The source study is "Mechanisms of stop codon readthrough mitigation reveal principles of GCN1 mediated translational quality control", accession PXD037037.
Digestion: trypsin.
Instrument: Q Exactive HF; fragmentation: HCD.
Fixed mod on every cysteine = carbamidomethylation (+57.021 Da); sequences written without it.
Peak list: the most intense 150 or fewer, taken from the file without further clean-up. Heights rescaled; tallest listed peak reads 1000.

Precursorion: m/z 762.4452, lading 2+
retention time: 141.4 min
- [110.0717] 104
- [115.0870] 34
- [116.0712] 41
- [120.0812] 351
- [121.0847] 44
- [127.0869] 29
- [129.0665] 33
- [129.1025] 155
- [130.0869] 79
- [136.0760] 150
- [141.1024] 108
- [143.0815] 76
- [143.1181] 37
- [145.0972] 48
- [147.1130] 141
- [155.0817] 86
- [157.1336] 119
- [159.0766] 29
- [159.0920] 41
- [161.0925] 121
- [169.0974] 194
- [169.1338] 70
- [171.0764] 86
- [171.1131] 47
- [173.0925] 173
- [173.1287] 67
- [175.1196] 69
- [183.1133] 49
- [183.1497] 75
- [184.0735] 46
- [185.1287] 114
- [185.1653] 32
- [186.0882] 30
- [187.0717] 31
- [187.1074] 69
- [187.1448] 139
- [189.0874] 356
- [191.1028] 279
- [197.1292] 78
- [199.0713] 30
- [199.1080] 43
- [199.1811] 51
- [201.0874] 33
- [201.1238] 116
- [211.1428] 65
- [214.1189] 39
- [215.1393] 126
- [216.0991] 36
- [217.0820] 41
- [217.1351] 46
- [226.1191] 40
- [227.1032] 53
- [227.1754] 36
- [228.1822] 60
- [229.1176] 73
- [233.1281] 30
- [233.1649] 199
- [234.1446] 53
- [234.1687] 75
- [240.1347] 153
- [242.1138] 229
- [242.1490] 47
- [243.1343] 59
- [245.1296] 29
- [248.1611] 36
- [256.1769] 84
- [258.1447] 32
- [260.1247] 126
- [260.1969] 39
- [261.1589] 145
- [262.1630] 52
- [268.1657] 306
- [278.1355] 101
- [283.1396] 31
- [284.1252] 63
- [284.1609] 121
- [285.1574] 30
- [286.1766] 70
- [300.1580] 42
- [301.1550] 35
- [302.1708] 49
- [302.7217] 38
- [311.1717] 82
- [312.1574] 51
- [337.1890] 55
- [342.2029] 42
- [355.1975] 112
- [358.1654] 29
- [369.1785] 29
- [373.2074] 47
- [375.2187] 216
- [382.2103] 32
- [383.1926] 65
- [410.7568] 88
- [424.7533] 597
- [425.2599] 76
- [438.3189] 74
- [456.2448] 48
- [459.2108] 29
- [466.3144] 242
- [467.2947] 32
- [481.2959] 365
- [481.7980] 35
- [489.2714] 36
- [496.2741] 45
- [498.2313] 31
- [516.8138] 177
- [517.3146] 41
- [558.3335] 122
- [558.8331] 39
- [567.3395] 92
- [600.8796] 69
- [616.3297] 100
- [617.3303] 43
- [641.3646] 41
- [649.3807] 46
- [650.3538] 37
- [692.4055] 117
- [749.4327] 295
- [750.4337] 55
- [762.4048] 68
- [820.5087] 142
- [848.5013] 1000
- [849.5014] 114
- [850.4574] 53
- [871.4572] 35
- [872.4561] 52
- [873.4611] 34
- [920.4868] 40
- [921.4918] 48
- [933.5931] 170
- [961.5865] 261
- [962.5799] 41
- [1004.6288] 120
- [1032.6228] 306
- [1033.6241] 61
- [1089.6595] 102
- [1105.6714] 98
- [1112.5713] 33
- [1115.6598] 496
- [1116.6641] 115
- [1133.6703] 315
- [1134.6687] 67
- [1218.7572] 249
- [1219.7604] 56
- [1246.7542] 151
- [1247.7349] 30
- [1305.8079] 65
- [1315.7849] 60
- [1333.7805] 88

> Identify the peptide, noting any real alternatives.
RVPLPEGVIATISTA
P(correct): 0.99

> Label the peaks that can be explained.
| m/z | ion |
|---|---|
| 157.1336 | int. IA-CO |
| 159.0766 | int. EG-CO |
| 161.0925 | int. ST-CO |
| 169.1338 | int. VP-CO |
| 171.0764 | int. ST-H2O |
| 173.0925 | y2-H2O |
| 173.1287 | int. IS-CO |
| 183.1133 | int. IS-H2O |
| 183.1497 | int. PL-CO |
| 185.1287 | int. IA |
| 187.0717 | int. EG |
| 187.1448 | int. TI-CO |
| 189.0874 | int. ST |
| 191.1028 | y2 |
| 197.1292 | int. VP |
| 199.1080 | int. PE-CO |
| 201.1238 | int. IS |
| 211.1428 | int. PL |
| 215.1393 | int. TI |
| 227.1032 | int. PE |
| 228.1822 | a2 |
| 256.1769 | b2 |
| 260.1247 | y3-H2O |
| 268.1657 | int. IAT-H2O |
| 278.1355 | y3 |
| 284.1252 | int. PEG |
| 284.1609 | int. TIS-H2O |
| 286.1766 | int. IAT |
| 302.1708 | int. TIS |
| 373.2074 | y4-H2O |
| 375.2187 | b7++ |
| 383.1926 | int. PEGV |
| 424.7533 | b8++ |
| 438.3189 | a4 |
| 466.3144 | b4 |
| 481.2959 | b9++ |
| 481.7980 | b9++ M+1 |
| 496.2741 | int. PEGVI |
| 516.8138 | b10++ |
| 517.3146 | b10++ M+1 |
| 558.3335 | b11-H2O++ |
| 558.8331 | b11-H2O++ M+1 |
| 567.3395 | b11++ |
| 692.4055 | b6 |
| 749.4327 | b7 |
| 750.4337 | b7 M+1 |
| 820.5087 | a8 |
| 848.5013 | b8 |
| 849.5014 | b8 M+1 |
| 933.5931 | a9 |
| 961.5865 | b9 |
| 1004.6288 | a10 |
| 1032.6228 | b10 |
| 1033.6241 | b10 M+1 |
| 1105.6714 | a11 |
| 1115.6598 | b11-H2O |
| 1116.6641 | b11-H2O M+1 |
| 1133.6703 | b11 |
| 1134.6687 | b11 M+1 |
| 1218.7572 | a12 |
| 1219.7604 | a12 M+1 |
| 1246.7542 | b12 |
| 1315.7849 | b13-H2O |
| 1333.7805 | b13 |

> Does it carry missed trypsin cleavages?
Yes, 1; the enzyme did not cut after R1.

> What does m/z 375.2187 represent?
Ion: b7++. m/z: 375.2187. Corresponds to the first 7 residues (RVPLPEG), charge 2+.

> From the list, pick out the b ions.
b2, b4, b6, b7, b8, b9, b10, b11, b12 and b13.